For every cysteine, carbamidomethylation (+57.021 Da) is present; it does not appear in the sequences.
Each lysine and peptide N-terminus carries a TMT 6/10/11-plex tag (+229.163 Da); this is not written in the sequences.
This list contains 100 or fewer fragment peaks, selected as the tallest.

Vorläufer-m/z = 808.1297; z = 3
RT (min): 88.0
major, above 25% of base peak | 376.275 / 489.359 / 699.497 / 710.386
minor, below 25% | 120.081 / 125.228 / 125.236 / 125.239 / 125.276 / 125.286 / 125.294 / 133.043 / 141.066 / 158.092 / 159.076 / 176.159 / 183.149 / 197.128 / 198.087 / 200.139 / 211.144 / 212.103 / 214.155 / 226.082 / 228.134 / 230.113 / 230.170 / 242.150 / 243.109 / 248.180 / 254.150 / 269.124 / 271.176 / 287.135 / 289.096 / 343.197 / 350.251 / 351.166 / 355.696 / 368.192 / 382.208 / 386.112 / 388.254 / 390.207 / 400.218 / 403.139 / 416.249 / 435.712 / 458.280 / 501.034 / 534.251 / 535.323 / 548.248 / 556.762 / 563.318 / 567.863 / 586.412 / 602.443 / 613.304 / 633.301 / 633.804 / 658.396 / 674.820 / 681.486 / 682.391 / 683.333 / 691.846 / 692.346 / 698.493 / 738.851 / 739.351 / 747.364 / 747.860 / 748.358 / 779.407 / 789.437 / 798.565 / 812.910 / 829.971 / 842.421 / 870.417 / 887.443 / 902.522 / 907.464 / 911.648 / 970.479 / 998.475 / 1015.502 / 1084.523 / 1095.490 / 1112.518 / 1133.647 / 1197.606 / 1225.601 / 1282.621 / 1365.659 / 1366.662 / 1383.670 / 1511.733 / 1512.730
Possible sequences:
1) WFFCQNLGTQLVPIIK - confident, 99%
Calculated monoisotopic mass: 2421.3648 Da; Mass error: +1.0 ppm; Protein: 3-hydroxyanthranilate 3,4-dioxygenase (HAAO, A0A8C5FWD2); Residues: 134-149; Organism: Gadus morhua; Residues the ladder does not order: none
Interpreted peaks: Imm-F 120.081, Imm-C(cam) 133.043, GT-H2O internal 141.066, GT internal 159.076, PI-CO internal 183.149, VP internal 197.128, NL-CO internal 200.139, PI internal 211.144, TQ-H2O internal 212.103, QL-CO internal 214.155, NL internal 228.134, TQ internal 230.113, intact tag 230.170, QL internal 242.150, QN internal 243.109, GTQ-H2O internal 269.124, GTQ internal 287.135, CQ internal 289.096, TQL internal 343.197, y4++ 350.251, y1 376.275, a1 388.254, LGTQ internal 400.218, CQN internal 403.139, b1 416.249, y2 489.359, a2 535.323, b2 563.318, y3 602.443, y4-H2O 681.486, a3 682.391, y4 699.497, b3 710.386, y5 798.565, a4 842.421, b4 870.417, y6 911.648, a5 970.479, b5 998.475, a6 1084.523, b6-NH3 1095.490, b6 1112.518, a7 1197.606, b7 1225.601, b8 1282.621, b9-H2O 1365.659, b9-H2O M+1 1366.662, b9 1383.670, b10 1511.733, b10 M+1 1512.730

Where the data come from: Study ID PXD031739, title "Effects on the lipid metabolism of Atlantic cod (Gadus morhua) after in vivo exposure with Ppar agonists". Sample source (organism): Gadus morhua. Liver lysed in urea, trypsin digested, TMT 10-plex labelled, high-pH reversed-phase fractionated into 8 fractions, 2-hour nano-LC gradient, Q Exactive HF. Recorded for this sample: material: liver. Digested with trypsin. The peptide ions were fragmented by HCD.